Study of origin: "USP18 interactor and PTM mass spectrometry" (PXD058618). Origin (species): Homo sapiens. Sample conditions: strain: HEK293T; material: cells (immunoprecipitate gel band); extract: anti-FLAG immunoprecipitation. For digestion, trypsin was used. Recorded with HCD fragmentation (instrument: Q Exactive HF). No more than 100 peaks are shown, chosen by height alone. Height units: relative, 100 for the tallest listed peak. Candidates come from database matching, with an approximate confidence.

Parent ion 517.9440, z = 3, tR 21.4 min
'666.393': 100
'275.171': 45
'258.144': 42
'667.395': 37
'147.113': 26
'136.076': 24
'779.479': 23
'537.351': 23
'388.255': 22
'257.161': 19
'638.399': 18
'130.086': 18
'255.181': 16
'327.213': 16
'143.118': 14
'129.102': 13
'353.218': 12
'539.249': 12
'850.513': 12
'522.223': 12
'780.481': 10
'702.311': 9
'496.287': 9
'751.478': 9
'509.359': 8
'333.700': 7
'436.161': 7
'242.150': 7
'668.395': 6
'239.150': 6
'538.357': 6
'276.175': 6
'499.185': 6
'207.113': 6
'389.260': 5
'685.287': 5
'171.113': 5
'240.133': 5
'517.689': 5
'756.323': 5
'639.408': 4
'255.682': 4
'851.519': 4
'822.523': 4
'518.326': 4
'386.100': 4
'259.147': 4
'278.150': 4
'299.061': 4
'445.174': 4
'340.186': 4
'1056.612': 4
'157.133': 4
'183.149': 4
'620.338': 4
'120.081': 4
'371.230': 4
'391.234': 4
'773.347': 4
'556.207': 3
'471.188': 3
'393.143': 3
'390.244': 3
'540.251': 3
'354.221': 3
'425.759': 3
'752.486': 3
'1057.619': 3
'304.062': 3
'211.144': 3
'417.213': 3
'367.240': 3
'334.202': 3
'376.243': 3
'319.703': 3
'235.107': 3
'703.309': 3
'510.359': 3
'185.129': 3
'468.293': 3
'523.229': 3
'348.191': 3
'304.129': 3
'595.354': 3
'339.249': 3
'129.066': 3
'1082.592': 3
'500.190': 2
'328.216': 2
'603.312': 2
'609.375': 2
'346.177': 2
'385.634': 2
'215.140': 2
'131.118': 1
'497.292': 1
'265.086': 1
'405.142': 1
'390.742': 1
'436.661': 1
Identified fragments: 147.11 y1+, 275.17 y2+, 388.26 y3+, 539.25 y4+, 702.31 y5+, 773.35 y6+, 171.11 b2+, 327.21 b3+, 537.35 b5+, 666.39 b6+, 333.70 b6++, 779.48 b7+, 390.24 b7++, 850.51 b8+, 425.76 b8++, 129.10 y1-H2O+, 130.09 y1-NH3+, 257.16 y2-H2O+, 258.14 y2-NH3+, 371.23 y3-NH3+, 522.22 y4-NH3+, 685.29 y5-NH3+, 756.32 y6-NH3+, 143.12 a2+, 509.36 a5+, 638.40 a6+, 751.48 a7+, 822.52 a8+, 157.13 LA-CO internal, 183.15 PL-CO internal, 185.13 LA internal, 207.11 AY-CO internal, 211.14 PL internal, 235.11 AY internal, 242.15 LQ internal, 265.09 C(triox)L internal, 340.19 PLE internal, 348.19 LAY internal, 386.10 AYC(triox) internal, 393.14 C(triox)LQ internal, 496.29 RPLE internal, 499.19 LAYC(triox) internal, 556.21 YC(triox)LQ internal, 136.08 Y immonium, 259.15 y2-NH3+ isotope, 276.18 y2+ isotope, 328.22 b3+ isotope, 334.20 b6++ isotope, 389.26 y3+ isotope, 390.74 b7++ isotope, 497.29 RPLE internal isotope, 500.19 LAYC(triox) internal isotope, 510.36 a5+ isotope, 523.23 y4-NH3+ isotope, 538.36 b5+ isotope, 540.25 y4+ isotope, 639.41 a6+ isotope, 667.40 b6+ isotope, 668.40 b6+ 2nd isotope, 703.31 y5+ isotope, 752.49 a7+ isotope, 780.48 b7+ isotope, 851.52 b8+ isotope
Leading candidate: AVRPLELAYC(triox)LQK, probability 90%
Molecular formula: C68H114N18O21S | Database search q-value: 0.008 | Species: Homo sapiens | Measured neutral mass: 1550.810 Da | Residues the ladder does not order: A1-V2, P4-L5